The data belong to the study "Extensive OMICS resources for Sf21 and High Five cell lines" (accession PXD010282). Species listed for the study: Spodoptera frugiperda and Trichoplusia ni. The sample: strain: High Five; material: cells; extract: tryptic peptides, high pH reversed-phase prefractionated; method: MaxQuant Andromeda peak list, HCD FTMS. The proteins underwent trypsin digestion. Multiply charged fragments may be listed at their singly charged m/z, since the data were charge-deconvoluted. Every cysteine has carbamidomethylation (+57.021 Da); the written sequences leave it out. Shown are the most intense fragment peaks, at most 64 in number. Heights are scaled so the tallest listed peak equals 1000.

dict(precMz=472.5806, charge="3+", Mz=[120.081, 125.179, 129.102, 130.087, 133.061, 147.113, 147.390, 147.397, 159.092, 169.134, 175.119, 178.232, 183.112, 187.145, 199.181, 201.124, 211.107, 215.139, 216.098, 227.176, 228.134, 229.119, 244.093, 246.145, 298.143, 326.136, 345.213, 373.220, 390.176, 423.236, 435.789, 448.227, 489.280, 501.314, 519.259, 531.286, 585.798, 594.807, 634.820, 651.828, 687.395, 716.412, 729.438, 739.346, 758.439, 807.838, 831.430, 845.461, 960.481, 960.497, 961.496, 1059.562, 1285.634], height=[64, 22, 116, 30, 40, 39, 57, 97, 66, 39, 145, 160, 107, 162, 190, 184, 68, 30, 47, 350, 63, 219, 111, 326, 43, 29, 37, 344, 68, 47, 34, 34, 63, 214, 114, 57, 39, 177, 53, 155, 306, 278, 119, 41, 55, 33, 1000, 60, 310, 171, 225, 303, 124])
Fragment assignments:
175.119  y1
373.220  y3
501.314  y4
687.395  y5
758.439  y6
845.461  y7
423.236  y7^2+
960.497  y8
1059.562  y9
594.807  y10^2+
651.828  y11^2+
228.134  b2
585.798  y10-H2O^2+
1285.634  y11-NH3
211.107  b2-NH3
159.092  W immonium
Peptide call: LNEVDSAWKPTR
Match confidence: 99%
Other candidates: none
Modifications: none
Mass error: -0.4 ppm
Bond coverage: 10 of 11
Neutral mass: 1414.720 Da
Order not fixed by the main ion series: P10-T11